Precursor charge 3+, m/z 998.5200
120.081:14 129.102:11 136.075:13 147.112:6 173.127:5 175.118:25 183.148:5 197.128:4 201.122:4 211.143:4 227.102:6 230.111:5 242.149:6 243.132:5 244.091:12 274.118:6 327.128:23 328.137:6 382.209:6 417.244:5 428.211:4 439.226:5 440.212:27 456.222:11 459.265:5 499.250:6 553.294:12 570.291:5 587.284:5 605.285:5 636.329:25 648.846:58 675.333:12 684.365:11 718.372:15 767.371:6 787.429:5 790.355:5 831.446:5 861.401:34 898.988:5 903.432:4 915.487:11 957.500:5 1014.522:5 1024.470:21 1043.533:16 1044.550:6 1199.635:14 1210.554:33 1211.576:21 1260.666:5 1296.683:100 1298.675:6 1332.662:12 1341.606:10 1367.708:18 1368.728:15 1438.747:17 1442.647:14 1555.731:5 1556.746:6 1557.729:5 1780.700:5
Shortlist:
  SWSLLEQLGLAGADLAAPGVQQQLELER via the M+1 peak (90%)
Mods: none
Chemical formula: C132H214N36O43
Intensity explained: 39%
Backbone bonds with an ion: 11 of 27
Protein's organism: Homo sapiens
Observed mass: 2992.538 Da (M+1 peak)
Order not shown by the fragments: S1-W2, S3-L8, L10-L15, G19-Q21, Q23-E25, L26-E27
Annotation: 175.118 (y1), 417.244 (y3), 787.429 (y6), 915.487 (y7), 1199.635 (y10), 1296.683 (y11), 648.846 (y11²⁺), 684.365 (y12²⁺), 1438.747 (y13), 274.118 (b2), 957.500 (b8), 1014.522 (b9), 456.222 (b4-H2O), 242.149 (internal GLA), 244.091 (internal GAD), 382.209 (internal PGVQ), 428.211 (internal EQLG), 499.250 (internal QQLE)

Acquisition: Source species: Homo sapiens. Recorded for this sample: run type: fraction series; strain: HEK293; material: cells; dose: 1 mg peptide; fraction: 01. Peptides were produced with trypsin as the protease. Method used for fragmentation: HCD.